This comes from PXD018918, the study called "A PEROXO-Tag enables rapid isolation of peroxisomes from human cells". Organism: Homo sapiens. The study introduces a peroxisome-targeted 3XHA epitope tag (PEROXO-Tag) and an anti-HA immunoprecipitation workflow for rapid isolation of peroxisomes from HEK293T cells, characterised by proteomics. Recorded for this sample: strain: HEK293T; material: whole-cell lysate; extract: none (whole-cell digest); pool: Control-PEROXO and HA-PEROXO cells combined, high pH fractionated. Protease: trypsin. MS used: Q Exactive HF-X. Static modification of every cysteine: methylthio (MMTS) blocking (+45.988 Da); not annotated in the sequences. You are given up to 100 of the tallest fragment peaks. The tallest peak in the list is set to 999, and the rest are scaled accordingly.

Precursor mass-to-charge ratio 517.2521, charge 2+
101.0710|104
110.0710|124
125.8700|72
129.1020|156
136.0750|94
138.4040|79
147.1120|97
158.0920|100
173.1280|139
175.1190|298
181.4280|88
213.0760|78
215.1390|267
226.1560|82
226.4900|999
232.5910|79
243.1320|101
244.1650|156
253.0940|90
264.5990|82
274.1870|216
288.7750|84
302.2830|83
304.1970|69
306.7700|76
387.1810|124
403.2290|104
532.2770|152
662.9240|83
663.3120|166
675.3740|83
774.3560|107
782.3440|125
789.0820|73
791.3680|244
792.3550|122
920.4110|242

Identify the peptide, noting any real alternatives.
IEQMEEVR (secure)

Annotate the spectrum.
- y1, 175.1190
- a2, 215.1390
- y6, 791.3680
- y7, 920.4110
- y2, 274.1870
- y5, 663.3120
- y4, 532.2770
- y6-H2O 2+, 387.1810
- imm(Q), 101.0710
- y3, 403.2290
- b2, 243.1320
- y1-NH3, 158.0920

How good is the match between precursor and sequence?
The error is -1.3 ppm relative to the theoretical m/z of 517.2528.

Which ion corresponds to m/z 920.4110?
mz=920.4110; ion=y7; description=the last 7 residues (EQMEEVR), charge 1+

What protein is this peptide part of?
Nischarin (NISCH, Q9Y2I1), residues 389 to 396.